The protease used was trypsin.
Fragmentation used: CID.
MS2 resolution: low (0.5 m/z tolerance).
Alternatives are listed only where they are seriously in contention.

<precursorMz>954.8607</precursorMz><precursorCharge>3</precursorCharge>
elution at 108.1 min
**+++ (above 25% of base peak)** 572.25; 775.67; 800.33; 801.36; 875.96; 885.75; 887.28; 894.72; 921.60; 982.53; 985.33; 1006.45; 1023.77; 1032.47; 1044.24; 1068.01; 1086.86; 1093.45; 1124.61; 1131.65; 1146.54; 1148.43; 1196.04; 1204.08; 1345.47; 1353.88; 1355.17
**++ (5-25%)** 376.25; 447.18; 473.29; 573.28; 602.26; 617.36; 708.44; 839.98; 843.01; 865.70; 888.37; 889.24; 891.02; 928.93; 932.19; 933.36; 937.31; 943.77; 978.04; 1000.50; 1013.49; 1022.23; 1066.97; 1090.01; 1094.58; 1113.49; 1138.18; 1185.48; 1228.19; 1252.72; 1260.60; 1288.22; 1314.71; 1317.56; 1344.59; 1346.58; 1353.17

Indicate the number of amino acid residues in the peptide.
Number of residues: 21.

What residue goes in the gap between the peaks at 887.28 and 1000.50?
Subtraction gives 113.22, which matches the residue mass of leucine or isoleucine (L/I) (113.08).

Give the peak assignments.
[(473.29, "y(4)"), (572.25, "b(3)"), (573.28, "b(3) M+1"), (602.26, "y(5)"), (775.67, "y(11)++"), (800.33, "b(5)"), (801.36, "b(5) M+1"), (839.98, "y(12)++"), (875.96, "y(13)++"), (885.75, "b(12)++"), (887.28, "b(6)"), (888.37, "b(6) M+1"), (932.19, "y(14)++"), (982.53, "b(7)-H2O"), (985.33, "b(14)++"), (1000.50, "b(7)"), (1022.23, "y(8)"), (1032.47, "y(16)++"), (1066.97, "b(15)++"), (1090.01, "y(17)++"), (1093.45, "y(9)"), (1094.58, "y(9) M+1"), (1113.49, "b(8)"), (1146.54, "y(18)++"), (1196.04, "b(17)++"), (1204.08, "y(19)++"), (1260.60, "y(20)++"), (1344.59, "b(20)++")]

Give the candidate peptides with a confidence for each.
1) [TMT6plex]-NLDLDSIIAEVK[TMT6plex]AQYEEIANR: almost certain, 99%

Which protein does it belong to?
Keratin, type II cytoskeletal 5 (KRT5, P13647), residues 332 to 352.